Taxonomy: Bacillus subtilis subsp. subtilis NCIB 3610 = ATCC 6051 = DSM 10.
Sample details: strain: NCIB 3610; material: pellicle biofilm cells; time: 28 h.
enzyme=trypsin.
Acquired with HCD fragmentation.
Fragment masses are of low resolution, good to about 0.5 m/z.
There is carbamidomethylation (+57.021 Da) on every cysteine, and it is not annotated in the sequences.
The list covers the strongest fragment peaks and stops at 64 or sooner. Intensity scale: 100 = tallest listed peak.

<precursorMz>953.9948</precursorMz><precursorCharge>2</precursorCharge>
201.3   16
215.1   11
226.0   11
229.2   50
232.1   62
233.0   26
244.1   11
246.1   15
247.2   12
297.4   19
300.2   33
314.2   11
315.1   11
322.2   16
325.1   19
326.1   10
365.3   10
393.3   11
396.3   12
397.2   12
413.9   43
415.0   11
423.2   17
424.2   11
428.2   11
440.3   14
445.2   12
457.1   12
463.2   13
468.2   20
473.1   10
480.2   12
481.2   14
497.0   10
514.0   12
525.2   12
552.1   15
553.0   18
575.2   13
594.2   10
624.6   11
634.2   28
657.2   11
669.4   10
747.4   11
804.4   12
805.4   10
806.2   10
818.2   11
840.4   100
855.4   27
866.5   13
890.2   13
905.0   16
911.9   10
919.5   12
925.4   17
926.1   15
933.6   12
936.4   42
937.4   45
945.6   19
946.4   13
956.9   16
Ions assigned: 322.2 [y2 +FR], 423.2 [y3 +T], 747.4 [y13++], 840.4 [y15++ +AN], 229.2 [b2 +VE], 300.2 [b3 +A], 413.9 [b4 +N], 866.5 [b9], 925.4 [y7-NH3], 396.3 [b4-H2O], 397.2 [b4-NH3], 415.0 [b4 isotope]
Top hit: VEANVGAPQVAYRETFR (high)
PTMs: none; Theoretical neutral mass: 1905.9697 Da; Matched intensity: 29%; From protein: Elongation factor G (fusA, P80868); Species: Bacillus subtilis; Precursor neutral mass: 1905.975 Da; Order taken from the database: V1-E2, V5-Q9, V10-E14, F16-R17